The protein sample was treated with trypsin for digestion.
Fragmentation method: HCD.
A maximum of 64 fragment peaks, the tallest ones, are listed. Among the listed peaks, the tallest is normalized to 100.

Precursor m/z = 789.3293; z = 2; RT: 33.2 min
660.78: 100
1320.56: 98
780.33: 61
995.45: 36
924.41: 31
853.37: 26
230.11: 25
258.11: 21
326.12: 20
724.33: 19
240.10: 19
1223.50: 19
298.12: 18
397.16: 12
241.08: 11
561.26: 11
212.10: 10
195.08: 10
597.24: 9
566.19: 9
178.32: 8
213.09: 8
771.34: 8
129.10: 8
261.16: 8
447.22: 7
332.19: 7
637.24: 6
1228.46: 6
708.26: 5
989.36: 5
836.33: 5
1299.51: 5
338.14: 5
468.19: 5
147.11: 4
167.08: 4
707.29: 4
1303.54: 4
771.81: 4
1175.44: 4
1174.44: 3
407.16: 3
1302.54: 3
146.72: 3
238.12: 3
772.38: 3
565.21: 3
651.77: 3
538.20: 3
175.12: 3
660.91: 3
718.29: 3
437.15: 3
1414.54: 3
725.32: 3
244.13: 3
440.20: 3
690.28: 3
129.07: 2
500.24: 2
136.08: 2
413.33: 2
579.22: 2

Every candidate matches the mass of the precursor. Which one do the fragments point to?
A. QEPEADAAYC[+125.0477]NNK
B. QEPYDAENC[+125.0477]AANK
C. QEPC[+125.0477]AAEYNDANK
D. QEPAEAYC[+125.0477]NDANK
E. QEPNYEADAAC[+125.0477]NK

Which one? C, QEPC[+125.0477]AAEYNDANK.

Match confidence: confident
Matched peaks:
129.10 → y(1)-H2O
136.08 → Imm-Y
147.11 → y(1)
230.11 → a(2)
240.10 → b(2)-H2O
241.08 → b(2)-NH3
244.13 → y(2)-NH3
258.11 → b(2)
261.16 → y(2)
298.12 → int. PC[+125.0477]-CO
326.12 → int. PC[+125.0477]
332.19 → y(3)
338.14 → b(3)-NH3
397.16 → int. PC[+125.0477]A
447.22 → y(4)
468.19 → int. PC[+125.0477]AA
561.26 → y(5)
565.21 → b(4)-H2O
566.19 → b(4)-NH3
597.24 → int. PC[+125.0477]AAE
637.24 → b(5)-NH3
651.77 → y(11)-H2O^2
660.78 → y(11)^2
708.26 → b(6)-NH3
724.33 → y(6)
780.33 → parent-H2O^2
836.33 → b(7)-H2O
853.37 → y(7)
924.41 → y(8)
995.45 → y(9)
1223.50 → y(10)
1228.46 → b(10)-H2O
1302.54 → y(11)-H2O
1303.54 → y(11)-H2O iso1
1320.56 → y(11)